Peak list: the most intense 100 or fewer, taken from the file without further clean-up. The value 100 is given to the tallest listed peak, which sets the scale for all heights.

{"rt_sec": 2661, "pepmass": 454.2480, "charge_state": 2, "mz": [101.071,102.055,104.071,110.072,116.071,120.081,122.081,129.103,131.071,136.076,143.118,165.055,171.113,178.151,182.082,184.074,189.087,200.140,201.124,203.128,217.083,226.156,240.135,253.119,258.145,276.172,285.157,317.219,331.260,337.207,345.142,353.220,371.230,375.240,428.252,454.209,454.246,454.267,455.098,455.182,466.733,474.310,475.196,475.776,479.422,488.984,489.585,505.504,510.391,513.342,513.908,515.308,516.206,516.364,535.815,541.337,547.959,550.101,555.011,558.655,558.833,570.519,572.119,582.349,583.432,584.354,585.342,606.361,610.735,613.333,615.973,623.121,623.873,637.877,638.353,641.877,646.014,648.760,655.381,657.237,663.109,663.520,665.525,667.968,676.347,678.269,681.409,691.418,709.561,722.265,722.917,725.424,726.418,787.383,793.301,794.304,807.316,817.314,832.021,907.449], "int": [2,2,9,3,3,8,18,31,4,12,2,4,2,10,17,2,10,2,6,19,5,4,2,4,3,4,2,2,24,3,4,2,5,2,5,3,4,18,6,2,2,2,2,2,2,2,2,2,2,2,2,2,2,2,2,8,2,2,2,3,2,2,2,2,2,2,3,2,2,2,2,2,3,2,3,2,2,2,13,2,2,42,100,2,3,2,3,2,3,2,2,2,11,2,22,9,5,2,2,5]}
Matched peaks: y1 182.08, b6 655.38, imm. Y 136.08, b7 726.42, b5 541.34, b4 428.25, b3 371.23, y2 253.12, b2 258.15, b6-NH3 638.35, b2-H2O 240.14, imm. E 102.06, b3-H2O 353.22, a5 513.34
Best match: KEIGINAY - 90%
Elemental formula: C41H66N10O13
Theoretical neutral mass: 906.4811 Da
Precursor mass error: +0.4 ppm
Explained intensity: 15%
Bonds covered: 6 of 7
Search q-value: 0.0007
Observed mass: 906.481 Da

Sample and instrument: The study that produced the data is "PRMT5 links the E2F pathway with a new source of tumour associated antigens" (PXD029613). The sample derives from Homo sapiens. Immunopeptidomics of HLA class I peptides from HCT116 colon cancer cells treated with the PRMT5 inhibitor T1-44 or DMSO vehicle. The aim is to find retained-intron-derived peptides presented on MHC class I after PRMT5 inhibition. The sample: strain: HCT116; material: colon cancer cells. Note that the peptides were measured with no protease digestion. Instrument | Orbitrap Fusion Lumos.